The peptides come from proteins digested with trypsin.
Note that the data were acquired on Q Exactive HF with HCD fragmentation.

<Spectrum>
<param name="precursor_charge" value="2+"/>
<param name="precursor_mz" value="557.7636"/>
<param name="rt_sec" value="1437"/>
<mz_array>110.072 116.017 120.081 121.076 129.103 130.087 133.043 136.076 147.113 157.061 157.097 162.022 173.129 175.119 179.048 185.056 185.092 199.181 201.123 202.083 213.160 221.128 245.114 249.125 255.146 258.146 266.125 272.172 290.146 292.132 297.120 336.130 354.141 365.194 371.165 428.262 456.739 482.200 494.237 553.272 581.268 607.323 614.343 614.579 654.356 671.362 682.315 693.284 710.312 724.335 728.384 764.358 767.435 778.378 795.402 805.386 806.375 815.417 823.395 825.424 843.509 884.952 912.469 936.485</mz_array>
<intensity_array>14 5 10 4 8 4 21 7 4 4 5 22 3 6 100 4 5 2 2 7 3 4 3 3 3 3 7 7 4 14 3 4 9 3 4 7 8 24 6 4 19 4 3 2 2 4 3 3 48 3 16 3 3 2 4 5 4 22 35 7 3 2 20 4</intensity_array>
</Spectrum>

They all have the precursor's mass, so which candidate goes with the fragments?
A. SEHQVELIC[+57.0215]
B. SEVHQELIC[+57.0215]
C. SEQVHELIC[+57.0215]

A
Looking at matched b and y ions, we get 8 for A, 6 for B and 6 for C.

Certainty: 99%
Fragment ions:
179.05: y1
292.13: y2
354.14: b3
482.20: b4
581.27: b5
710.31: b6
823.40: b7
936.49: b8
336.13: b3-H2O
693.28: b6-NH3
805.39: b7-H2O
806.38: b7-NH3
553.27: a5
682.32: a6
795.40: a7
266.13: HQ internal
365.19: HQV internal
494.24: EHQV internal
110.07: imm(H)
133.04: imm(C(cam))